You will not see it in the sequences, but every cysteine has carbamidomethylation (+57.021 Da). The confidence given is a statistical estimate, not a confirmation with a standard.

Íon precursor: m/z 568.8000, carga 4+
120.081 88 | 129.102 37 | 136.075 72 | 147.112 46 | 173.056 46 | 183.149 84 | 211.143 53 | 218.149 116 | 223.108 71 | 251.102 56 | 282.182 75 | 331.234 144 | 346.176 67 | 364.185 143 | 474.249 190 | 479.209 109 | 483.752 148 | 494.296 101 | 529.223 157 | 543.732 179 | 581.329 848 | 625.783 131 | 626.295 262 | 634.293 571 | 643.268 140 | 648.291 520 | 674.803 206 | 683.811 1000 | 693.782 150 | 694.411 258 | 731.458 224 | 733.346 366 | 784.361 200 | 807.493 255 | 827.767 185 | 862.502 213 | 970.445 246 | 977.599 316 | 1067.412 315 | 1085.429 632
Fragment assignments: {"120.08": "imm. F", "129.10": "y1-H2O", "136.08": "imm. Y", "147.11": "y1", "173.06": "b2", "183.15": "internal-PI-CO", "211.14": "internal-PI", "218.15": "y2", "223.11": "internal-SY-CO", "251.10": "internal-SY", "282.18": "internal-PIA", "331.23": "y3", "346.18": "internal-LSY-H2O", "364.19": "internal-LSY", "494.30": "y4", "581.33": "y5", "648.29": "b12++", "674.80": "b13-H2O++", "683.81": "b13++", "694.41": "y6", "733.35": "b14++", "807.49": "y7", "977.60": "y9", "1085.43": "b10"}
Hits: {"DGESAFHGFHPIAVLLSYLAK": "almost certain"}
Modified residues: none; Formula: C107H158N26O29; Calculated mass: 2271.1688 Da; Precursor mass error: +0.9 ppm; Explained intensity: 62%; Residues whose order the peaks leave open: D1-G2, E3-H10, P11-I12

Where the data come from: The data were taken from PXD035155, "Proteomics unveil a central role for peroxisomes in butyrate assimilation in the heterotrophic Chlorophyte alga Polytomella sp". The sample under study is from Polytomella sp. SAG 198.80. Sample details: strain: SAG 198.80; material: cells; medium: HAP medium with acetate (1 gC/L); time: exponential growth phase. Protein cleavage by trypsin. Recorded on Q Exactive HF.